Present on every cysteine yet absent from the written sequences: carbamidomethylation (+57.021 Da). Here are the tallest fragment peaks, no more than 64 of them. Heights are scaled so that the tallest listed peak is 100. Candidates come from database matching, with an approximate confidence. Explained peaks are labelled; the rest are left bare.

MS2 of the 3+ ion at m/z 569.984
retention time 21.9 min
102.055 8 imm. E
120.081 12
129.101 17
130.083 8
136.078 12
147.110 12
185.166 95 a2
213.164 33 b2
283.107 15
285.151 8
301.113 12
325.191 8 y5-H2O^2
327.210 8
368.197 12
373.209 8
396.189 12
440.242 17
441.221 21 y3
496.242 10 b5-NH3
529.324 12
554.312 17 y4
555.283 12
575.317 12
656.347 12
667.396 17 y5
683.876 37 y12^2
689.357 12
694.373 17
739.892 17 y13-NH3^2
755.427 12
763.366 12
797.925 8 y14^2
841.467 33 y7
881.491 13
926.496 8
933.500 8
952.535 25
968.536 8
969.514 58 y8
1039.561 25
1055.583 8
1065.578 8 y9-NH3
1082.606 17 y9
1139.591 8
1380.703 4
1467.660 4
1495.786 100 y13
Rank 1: LVENGLIQSSLIEHR
Estimated probability: 0.99
Modified residues: none
Elemental formula: C74H126N22O24
Calculated monoisotopic mass: 1706.9315 Da
Share of listed intensity explained: 57%
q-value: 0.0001
Precursor neutral mass: 1706.930 Da
Order taken from the database: N4-L6, E13-R15

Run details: Sample conditions: organism: Schwanniomyces etchellsii; strain: CECT 11406; material: yeast cells. The proteins were cleaved with trypsin. These spectra were measured on TripleTOF 6600+.